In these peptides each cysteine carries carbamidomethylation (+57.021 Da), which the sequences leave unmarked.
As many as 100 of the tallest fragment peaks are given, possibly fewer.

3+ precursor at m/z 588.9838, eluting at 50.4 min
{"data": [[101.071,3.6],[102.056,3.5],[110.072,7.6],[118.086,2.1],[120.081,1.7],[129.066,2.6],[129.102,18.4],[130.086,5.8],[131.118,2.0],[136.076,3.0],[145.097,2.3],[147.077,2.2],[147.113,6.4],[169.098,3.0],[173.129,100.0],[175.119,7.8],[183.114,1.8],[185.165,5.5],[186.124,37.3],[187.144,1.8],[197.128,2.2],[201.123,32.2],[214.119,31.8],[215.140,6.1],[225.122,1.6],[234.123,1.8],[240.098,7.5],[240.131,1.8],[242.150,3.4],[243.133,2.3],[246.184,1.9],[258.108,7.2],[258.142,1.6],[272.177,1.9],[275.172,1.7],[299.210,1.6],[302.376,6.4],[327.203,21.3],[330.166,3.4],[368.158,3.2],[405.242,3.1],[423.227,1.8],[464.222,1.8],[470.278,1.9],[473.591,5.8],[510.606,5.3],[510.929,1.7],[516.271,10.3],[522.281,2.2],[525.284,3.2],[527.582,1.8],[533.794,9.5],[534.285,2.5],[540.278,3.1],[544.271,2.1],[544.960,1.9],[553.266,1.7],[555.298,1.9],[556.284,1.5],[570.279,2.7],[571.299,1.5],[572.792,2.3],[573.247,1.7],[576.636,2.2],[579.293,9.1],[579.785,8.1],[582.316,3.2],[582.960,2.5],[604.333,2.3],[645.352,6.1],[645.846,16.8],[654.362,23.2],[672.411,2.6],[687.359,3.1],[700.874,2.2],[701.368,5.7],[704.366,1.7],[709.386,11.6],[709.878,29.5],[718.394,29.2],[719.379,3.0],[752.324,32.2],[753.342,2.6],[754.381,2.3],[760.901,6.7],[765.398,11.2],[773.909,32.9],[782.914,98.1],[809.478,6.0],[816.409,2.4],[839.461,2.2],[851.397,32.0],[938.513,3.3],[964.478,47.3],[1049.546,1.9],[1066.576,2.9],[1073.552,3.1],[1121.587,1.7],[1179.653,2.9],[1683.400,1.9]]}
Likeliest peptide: SLEQQLQEHRLQQK
Confidence: 99%
Not ruled out: none
Calculated mass: 1763.9278 Da
Backbone bonds with an ion: 11 of 13
Protein: Serine/threonine-protein kinase SIK2 (SIK2, Q9H0K1)
Protein positions: 707-720
Taxon: Homo sapiens
Interpreted peaks:
a2: 173.129
y12(2+): 782.914
y12-18(2+): 773.909
b2: 201.123
y11-17(2+): 709.878
y11(2+): 718.394
y10(2+): 654.362
y1-18: 129.102
y10-17(2+): 645.846
y11-18(2+): 709.386
y8(2+): 533.794
imm H: 110.072
internal-EQ-18: 240.098
internal-EQ: 258.108
y1: 147.113
internal-LE-28: 215.140
y10-18(2+): 645.352
y6: 809.478
y1-17: 130.086
imm Q: 101.071
imm E: 102.056
internal-QL: 242.150
b3: 330.166
y7: 938.513
y8-17(2+): 525.284
y6(2+): 405.242
y9: 1179.653
y8: 1066.576
y5: 672.411
internal-LE: 243.133
y12(3+): 522.281
y13(2+): 839.461
y8-17: 1049.546
b2-18: 183.114
y2: 275.172
internal-LE-18: 225.122
y2-17: 258.142

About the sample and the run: Biological source: Homo sapiens. Experimental condition: material: cultured breast cancer cells. The protease here was trypsin. Tandem mass spectra were obtained by HCD.